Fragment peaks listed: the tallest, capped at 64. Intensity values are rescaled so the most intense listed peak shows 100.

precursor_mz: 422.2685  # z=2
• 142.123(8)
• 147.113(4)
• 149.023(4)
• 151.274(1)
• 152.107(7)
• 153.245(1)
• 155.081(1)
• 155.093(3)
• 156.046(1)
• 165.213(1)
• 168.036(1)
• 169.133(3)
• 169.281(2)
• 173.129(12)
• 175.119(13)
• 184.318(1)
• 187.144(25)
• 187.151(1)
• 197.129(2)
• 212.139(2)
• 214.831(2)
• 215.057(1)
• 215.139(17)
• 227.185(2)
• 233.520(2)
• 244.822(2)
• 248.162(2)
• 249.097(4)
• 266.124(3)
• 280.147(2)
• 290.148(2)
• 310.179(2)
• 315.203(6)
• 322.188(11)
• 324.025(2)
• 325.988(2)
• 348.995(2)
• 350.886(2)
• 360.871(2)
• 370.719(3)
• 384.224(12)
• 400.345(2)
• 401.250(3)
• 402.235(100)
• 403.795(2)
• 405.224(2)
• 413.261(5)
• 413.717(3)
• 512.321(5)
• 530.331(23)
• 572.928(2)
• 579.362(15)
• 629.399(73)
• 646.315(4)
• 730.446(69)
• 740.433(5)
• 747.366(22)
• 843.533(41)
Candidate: LTVKPGTK
ID confidence: confident, 99%
Modifications: none
Molecular formula: C38H70N10O11
Precursor mass error: -0.1 ppm
Cleavages seen: 6 of 7
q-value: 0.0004
Protein match: Poly [ADP-ribose] polymerase 1 (Parp1, P11103)
Protein positions: 654-661
Species: Mus musculus
Neutral mass: 842.522 Da
Order not shown by the fragments: P5-G6
Labelled peaks: 147.113 is y(1), 155.081 is internal PG, 187.144 is a(2), 197.129 is b(2)-H2O, 215.139 is b(2), 248.162 is y(2), 315.203 is y(6)++, 384.224 is y(4)-H2O, 402.235 is y(4), 413.261 is p-H2O++, 512.321 is y(5)-H2O, 530.331 is y(5), 629.399 is y(6), 730.446 is y(7), 843.533 is p

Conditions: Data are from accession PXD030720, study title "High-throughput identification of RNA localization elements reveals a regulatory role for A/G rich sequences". Material from Mus musculus was analysed. The sample: material: RNA pull-down eluate from differentiated neuronal cell lysate; extract: desthiobiotinylated RNA affinity purification. Proteolysis: trypsin. Instrument for these spectra: Q Exactive HF. These are deconvoluted peaks, so an ion of higher charge, the precursor included, can appear at its 1+ m/z.